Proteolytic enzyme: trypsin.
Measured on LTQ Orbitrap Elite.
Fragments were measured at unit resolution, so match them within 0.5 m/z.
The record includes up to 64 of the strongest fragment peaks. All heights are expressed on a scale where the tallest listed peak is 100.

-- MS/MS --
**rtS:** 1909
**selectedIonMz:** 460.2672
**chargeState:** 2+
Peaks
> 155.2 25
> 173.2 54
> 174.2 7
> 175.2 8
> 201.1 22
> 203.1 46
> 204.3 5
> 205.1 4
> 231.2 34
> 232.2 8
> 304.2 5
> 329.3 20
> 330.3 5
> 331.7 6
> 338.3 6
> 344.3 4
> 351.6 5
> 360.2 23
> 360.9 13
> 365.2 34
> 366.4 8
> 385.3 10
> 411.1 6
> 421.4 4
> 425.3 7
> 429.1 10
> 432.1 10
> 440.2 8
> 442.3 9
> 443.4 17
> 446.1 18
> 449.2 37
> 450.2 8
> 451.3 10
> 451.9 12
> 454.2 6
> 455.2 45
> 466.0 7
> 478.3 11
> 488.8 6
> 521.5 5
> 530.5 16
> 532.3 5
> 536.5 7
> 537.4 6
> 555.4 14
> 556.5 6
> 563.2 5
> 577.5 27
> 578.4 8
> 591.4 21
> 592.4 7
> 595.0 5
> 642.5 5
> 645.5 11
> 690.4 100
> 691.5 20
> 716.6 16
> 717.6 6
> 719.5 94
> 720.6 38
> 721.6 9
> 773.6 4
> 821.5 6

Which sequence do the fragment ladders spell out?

At charge 2+, a precursor m/z of 460.2672 gives a neutral mass of 918.520 Da.

y ions read from the C-terminal end; the starting point is water plus a proton (19.018):
y ion 365.2: +346.2 = maybe C(+57.02) + W; order not shown
y ion 478.3: +113.1 = L/I
y ion 591.4: +113.1 = L/I
y ion 719.5: +128.1 = K/Q
Spacing between the final y ion and MH+: 200.0 = maybe A + E, or L/I + S, or T + V; order not shown

Start at 1.007 (a proton) and follow the b series from the N-terminus:
b2 201.1: +200.1 = maybe A + E, or L/I + S, or T + V; order not shown
b3 329.3: +128.2 = K/Q
b4 442.3: +113.0 = L/I
b5 555.4: +113.1 = L/I
b6 642.5: +87.1 = S
b7 773.6: +131.1 = M
Delta (MH+ - H2O - last b): 127.9 = K/Q

These steps get as far as (200.1 Da)(K/Q)LLSM(K/Q), leaving the gaps open. Read L as L or I.

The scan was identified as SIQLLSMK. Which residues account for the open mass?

200.1 Da is SI, whose residues add up to 200.116.
Calculated mass 918.521 Da; observed 918.520 Da.

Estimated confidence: high
Labelled peaks:
365.2	y3
478.3	y4
591.4	y5
719.5	y6
360.2	y6 2+
201.1	b2
329.3	b3
442.3	b4
555.4	b5
642.5	b6
773.6	b7
425.3	b4-NH3
173.2	a2
451.3	precursor-H2O 2+
366.4	y3 M+1
556.5	b5 M+1
592.4	y5 M+1
720.6	y6 M+1